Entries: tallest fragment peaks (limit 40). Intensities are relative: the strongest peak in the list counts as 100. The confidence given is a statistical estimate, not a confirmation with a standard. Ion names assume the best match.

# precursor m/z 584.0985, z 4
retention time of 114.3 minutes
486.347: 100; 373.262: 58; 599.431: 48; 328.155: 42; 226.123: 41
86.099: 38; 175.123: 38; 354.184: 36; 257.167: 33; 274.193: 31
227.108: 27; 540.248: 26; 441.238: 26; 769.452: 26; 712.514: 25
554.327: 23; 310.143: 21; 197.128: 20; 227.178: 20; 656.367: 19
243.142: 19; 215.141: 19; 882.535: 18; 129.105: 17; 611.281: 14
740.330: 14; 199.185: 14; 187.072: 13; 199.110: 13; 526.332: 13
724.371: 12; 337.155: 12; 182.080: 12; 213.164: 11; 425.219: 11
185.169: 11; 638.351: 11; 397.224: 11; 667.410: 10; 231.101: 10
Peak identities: 175.123 -> y1, 274.193 -> y2, 373.262 -> y3, 486.347 -> y4, 599.431 -> y5, 712.514 -> y6, 656.367 -> b6, 769.452 -> b7, 882.535 -> b8, 554.327 -> b10^2, 257.167 -> y2-17, 199.110 -> b2-17, 638.351 -> b6-18, 185.169 -> int. LV-28, 187.072 -> int. AD, 197.128 -> int. TL-18, 199.185 -> int. LL-28, 213.164 -> int. LV, 215.141 -> int. TL, 226.123 -> int. PQ, 227.108 -> int. PE, 227.178 -> int. LL, 231.101 -> int. ET, 310.143 -> int. PET-18, 328.155 -> int. PET, 354.184 -> int. PQQ, 425.219 -> int. PQQA, 441.238 -> int. PETL, 540.248 -> int. PQQAD, 611.281 -> int. PQQADA, 667.410 -> int. PETLLL, 86.099 -> imm L/I
Proposed peptide: SKPETLLLPQQADAELLLVVR
Conf.: almost certain, 99%
Modifications: none; Molecular formula: C105H181N27O32; Share of listed intensity explained: 89%; Backbone bonds with an ion: 10 of 20; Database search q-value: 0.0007; Residues the ladder does not order: S1-L6, P9-Q10, Q11-E15

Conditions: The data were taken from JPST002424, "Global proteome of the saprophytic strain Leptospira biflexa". The sample: organism: Leptospira biflexa; strain: serovar Patoc strain Patoc 1 (Paris); fraction: gel section 11. The peptides result from digestion with trypsin. Mass spectrometer used: Q Exactive.